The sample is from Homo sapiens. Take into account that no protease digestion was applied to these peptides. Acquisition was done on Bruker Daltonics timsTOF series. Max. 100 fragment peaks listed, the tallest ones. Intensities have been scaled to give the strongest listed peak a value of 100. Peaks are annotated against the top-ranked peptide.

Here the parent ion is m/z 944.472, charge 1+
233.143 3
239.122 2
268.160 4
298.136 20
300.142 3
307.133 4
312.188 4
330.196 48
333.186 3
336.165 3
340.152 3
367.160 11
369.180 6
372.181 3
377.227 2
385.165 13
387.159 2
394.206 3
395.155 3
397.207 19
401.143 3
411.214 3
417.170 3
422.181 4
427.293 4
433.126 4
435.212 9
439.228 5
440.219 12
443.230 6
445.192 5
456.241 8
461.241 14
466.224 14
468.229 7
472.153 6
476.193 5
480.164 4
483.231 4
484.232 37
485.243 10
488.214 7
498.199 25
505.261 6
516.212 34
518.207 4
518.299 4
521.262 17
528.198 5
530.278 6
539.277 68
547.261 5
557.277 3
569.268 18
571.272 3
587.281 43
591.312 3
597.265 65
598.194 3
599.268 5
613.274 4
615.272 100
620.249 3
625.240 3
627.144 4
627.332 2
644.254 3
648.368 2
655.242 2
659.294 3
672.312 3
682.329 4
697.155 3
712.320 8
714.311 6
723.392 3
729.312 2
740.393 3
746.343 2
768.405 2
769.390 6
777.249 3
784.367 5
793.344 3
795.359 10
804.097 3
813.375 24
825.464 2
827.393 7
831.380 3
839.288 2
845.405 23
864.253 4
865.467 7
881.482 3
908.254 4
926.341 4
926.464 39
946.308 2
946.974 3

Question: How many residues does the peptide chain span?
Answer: Number of residues: 9.

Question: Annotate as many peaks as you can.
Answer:
  233.143 y2
  268.160 b3
  298.136 int. PAE
  312.188 y3-H2O
  330.196 y3
  385.165 int. PAES
  397.207 b4
  417.170 int. SMPT
  443.230 y4-H2O
  456.241 a5
  461.241 y4
  466.224 b5-H2O
  484.232 b5
  485.243 b5 isotope
  516.212 int. PAESM
  530.278 y5-H2O
  587.281 a6
  597.265 b6-H2O
  615.272 b6
  659.294 y6-H2O
  712.320 b7
  795.359 b8-H2O
  813.375 b8
  827.393 y8-H2O
  845.405 y8
  926.464 prec-H2O

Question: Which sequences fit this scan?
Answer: {"VPAESMPTL": "confident"}

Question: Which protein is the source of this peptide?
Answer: Lysine-specific demethylase 3B (KDM3B, Q7LBC6), residues 593 to 601.

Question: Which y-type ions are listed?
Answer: y2, y3, y4 and y8.